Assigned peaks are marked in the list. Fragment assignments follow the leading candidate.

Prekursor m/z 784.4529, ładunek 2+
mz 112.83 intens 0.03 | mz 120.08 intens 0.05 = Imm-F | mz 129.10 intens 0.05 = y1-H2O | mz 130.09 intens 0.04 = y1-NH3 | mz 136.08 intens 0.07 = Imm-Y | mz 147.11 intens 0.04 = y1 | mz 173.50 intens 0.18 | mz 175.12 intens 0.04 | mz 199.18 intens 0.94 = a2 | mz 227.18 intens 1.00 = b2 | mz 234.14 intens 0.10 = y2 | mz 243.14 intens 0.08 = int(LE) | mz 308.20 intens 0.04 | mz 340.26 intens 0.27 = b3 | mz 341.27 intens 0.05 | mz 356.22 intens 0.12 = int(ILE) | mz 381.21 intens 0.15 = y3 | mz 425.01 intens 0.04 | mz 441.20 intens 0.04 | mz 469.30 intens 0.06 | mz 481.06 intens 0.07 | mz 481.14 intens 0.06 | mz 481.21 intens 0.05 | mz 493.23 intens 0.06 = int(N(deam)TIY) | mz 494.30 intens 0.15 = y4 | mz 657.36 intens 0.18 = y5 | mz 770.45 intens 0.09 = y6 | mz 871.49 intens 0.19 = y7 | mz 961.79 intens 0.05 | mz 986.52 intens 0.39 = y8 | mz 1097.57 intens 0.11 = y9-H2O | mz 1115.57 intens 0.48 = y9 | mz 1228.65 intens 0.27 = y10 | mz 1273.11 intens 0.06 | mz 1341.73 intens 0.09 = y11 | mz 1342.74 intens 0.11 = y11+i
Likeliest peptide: LIILEN(deam)TIYLFSK - 99%
PTMs: deamidation on N6
Matched intensity: 87%
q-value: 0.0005
Protein match: Methylcrotonoyl-CoA carboxylase subunit alpha, mitochondrial (MCCC1, Q96RQ3)
Neutral mass: 1566.891 Da
Residues whose order the peaks leave open: none

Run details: The sample analysed here came from Homo sapiens. Recorded for this sample: material: immortalized podocytes, streptavidin pulldown. Digestion of the proteins employed trypsin. Source instrument: Orbitrap Fusion.